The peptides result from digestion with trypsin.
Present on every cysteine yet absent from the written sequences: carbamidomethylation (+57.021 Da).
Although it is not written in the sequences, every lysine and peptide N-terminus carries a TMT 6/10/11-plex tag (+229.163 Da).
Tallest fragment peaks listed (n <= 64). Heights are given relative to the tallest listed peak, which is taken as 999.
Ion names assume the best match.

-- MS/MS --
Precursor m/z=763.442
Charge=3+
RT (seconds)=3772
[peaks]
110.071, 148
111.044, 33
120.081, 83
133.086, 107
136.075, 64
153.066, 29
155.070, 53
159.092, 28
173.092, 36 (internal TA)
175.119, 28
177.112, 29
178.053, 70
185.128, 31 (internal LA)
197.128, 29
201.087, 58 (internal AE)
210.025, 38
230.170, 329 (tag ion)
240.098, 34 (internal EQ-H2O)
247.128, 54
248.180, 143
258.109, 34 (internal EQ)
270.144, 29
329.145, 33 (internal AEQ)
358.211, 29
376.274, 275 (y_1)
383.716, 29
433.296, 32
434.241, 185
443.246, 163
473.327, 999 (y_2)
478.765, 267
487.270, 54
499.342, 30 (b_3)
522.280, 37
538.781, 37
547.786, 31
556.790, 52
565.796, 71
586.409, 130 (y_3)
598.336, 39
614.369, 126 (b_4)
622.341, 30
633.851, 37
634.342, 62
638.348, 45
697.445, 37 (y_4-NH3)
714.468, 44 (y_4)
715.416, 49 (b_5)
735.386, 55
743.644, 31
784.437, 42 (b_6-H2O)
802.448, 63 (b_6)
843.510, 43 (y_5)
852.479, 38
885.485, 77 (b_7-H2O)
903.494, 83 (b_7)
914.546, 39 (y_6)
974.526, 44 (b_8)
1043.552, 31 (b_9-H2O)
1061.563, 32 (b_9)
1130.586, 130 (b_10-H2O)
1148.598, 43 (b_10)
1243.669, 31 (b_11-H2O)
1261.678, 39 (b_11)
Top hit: LGVDTSTASSLLAEQLPK 99%
PTMs: only the fixed ones | Molecular formula: C95[13C]8H176N22[15N]2O33 | Calculated monoisotopic mass: 2287.3041 Da | Bond coverage: 15 of 17 | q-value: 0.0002 | Measured neutral mass: 2287.304 Da | Residues whose order the peaks leave open: L1-V3